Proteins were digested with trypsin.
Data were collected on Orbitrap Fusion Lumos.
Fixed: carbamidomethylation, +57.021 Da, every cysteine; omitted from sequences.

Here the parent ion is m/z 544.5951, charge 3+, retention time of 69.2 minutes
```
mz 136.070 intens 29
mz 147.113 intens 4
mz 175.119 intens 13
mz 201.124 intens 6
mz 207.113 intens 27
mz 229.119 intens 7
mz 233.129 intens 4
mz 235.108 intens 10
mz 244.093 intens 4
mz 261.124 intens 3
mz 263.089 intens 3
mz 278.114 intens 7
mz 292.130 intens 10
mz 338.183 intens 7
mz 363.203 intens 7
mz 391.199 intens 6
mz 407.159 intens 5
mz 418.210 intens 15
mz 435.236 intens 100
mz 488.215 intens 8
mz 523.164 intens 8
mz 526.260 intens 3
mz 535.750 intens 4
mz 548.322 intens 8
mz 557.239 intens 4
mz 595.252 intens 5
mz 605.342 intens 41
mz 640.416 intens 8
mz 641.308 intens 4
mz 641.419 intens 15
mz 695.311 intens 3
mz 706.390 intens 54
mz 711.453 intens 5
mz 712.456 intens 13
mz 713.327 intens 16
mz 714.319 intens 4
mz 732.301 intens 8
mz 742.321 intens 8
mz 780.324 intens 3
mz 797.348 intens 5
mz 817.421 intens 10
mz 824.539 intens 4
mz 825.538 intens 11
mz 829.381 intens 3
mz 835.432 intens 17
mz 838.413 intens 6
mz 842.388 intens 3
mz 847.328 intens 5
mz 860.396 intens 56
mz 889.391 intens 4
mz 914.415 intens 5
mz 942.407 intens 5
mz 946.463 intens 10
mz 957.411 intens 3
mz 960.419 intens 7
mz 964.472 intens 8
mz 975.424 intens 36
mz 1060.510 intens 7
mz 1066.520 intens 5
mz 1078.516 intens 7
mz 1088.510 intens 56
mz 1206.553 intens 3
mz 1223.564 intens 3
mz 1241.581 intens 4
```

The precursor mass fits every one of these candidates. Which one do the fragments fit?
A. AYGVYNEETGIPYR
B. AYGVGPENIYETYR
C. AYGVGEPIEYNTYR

Chosen: A (AYGVYNEETGIPYR). Matched ions (b and y): 14 for A, 6 for B and 6 for C.

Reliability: 0.99
Fragment assignments: y1 at 175.12; y2 at 338.18; y3 at 435.24; y4 at 548.32; y5 at 605.34; y6 at 706.39; y7 at 835.43; y8 at 964.47; y9 at 1078.52; y10 at 1241.58; b2 at 235.11; b3 at 292.13; b4 at 391.20; b7 at 797.35; y3-NH3 at 418.21; y7-H2O at 817.42; y8-H2O at 946.46; y9-H2O at 1060.51; y10-H2O at 1223.56; b7-NH3 at 780.32; a2 at 207.11; a4 at 363.20; internal PY-CO at 233.13; internal NE at 244.09; internal PY at 261.12; internal YN at 278.11; internal YNE at 407.16